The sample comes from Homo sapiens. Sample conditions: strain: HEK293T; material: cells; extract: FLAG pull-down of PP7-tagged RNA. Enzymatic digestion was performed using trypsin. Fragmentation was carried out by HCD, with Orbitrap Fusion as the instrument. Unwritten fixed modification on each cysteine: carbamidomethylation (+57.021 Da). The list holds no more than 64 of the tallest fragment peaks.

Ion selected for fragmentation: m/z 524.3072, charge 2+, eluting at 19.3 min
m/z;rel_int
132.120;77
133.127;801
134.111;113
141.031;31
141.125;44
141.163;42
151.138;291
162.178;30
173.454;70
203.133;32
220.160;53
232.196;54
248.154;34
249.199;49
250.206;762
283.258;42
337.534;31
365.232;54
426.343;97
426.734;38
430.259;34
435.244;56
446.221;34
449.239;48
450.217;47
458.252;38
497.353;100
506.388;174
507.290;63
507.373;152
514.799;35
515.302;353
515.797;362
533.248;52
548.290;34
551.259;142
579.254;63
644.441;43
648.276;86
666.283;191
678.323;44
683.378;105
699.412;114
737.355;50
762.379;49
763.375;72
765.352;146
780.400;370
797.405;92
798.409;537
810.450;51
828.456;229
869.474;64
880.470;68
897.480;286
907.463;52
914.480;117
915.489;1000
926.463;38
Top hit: K[Label:2H(4)]SESDK[Label:2H(4)]DVK[Label:2H(4)] (very strong)
Theoretical neutral mass: 1046.5997 Da
Precursor error: +0.1 ppm
From protein: Serine/arginine-rich splicing factor 11 (SRSF11, Q05519)
Taxon: Homo sapiens
Stretches of unproven order: S4-D5
Ions assigned: 133.127 (y1-H2O), 134.111 (y1-NH3), 151.138 (y1), 203.133 (b2-NH3), 220.160 (b2), 232.196 (y2-H2O), 248.154 (int. DK[Label:2H(4)]), 250.206 (y2), 365.232 (y3), 449.239 (b8²⁺), 450.217 (int. SDK[Label:2H(4)]D), 458.252 (y8²⁺), 497.353 (y4), 515.302 (precursor-H2O²⁺), 515.797 (precursor-NH3²⁺), 533.248 (b5-H2O), 551.259 (b5), 683.378 (b6), 699.412 (y6), 780.400 (b7-H2O), 798.409 (b7), 810.450 (y7-H2O), 828.456 (y7), 897.480 (b8), 915.489 (y8)